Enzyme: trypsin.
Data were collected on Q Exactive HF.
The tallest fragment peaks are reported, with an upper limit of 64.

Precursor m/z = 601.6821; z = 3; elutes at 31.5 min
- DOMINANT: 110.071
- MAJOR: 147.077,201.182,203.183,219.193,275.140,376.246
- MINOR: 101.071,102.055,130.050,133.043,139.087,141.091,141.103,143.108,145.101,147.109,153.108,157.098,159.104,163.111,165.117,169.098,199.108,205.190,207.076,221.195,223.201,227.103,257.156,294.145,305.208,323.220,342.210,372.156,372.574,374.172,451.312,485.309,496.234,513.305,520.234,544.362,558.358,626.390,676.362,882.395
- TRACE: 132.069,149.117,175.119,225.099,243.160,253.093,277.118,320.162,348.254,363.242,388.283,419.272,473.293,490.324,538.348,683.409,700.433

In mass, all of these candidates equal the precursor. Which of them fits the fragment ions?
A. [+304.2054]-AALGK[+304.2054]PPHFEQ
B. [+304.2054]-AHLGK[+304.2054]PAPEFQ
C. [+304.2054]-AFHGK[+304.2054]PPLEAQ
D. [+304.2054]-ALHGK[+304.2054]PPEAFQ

B, peptide [+304.2054]-AHLGK[+304.2054]PAPEFQ. The counts of b and y ions that match are 2 for A, 10 for B, 2 for C and 7 for D.

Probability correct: 0.99
Fragment assignments: 147.077: y_1, 294.145: y_2, 520.234: y_4, 376.246: b_1, 513.305: b_2, 257.156: b_2^2+, 626.390: b_3, 683.409: b_4, 342.210: b_4^2+, 558.358: b_5^2+, 130.050: y_1-NH3, 277.118: y_2-NH3, 348.254: a_1, 485.309: a_2, 374.172: internal PEF, 101.071: immonium Q, 102.055: immonium E, 110.071: immonium H